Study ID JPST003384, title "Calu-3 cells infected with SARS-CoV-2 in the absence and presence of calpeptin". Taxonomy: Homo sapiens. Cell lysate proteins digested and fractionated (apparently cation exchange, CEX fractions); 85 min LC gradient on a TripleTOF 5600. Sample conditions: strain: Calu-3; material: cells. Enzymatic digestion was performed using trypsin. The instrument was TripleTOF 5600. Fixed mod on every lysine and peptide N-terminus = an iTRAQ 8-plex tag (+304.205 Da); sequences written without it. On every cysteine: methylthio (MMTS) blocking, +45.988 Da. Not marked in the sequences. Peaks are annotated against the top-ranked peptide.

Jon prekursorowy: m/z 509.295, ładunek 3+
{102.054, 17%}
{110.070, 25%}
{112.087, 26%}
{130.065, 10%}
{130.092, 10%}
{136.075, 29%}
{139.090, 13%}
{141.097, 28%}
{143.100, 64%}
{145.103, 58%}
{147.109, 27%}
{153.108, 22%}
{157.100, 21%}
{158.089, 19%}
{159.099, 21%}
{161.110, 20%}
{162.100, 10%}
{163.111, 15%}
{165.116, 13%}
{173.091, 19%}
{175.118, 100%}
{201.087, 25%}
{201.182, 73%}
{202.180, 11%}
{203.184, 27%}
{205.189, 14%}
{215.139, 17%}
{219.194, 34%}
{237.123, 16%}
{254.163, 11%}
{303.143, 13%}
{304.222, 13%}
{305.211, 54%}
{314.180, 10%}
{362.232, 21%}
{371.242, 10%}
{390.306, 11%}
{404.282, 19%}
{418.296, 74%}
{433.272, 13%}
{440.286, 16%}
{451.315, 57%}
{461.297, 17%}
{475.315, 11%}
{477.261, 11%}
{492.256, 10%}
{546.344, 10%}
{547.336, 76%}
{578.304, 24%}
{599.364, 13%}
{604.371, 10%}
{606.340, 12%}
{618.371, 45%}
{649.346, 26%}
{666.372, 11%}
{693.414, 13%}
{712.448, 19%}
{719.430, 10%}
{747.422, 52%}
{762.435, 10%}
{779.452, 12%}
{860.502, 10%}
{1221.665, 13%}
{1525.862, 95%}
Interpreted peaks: y1 (175.118) | y5 (666.372) | y6 (779.452) | b1 (418.296) | b2 (547.336) | b3 (618.371) | b4 (747.422) | b5 (860.502) | y1-NH3 (158.089) | y3-NH3 (477.261) | y4-NH3 (578.304) | y5-NH3 (649.346) | y6-NH3 (762.435) | a1 (390.306) | parent (1525.862) | internal ATYR (492.256) | imm E (102.054) | imm R-NH3 (112.087) | imm Y (136.075) | intact tag (305.211)
Top candidate: LEAEIATYRR
Confidence: 0.99
Not ruled out: nothing close
Share of listed intensity explained: 44%; Source protein: Keratin, type I cytoskeletal 18 (KRT18, P05783); Location: 373-382; Neutral mass: 1524.863 Da; Stretches of unproven order: A6-R9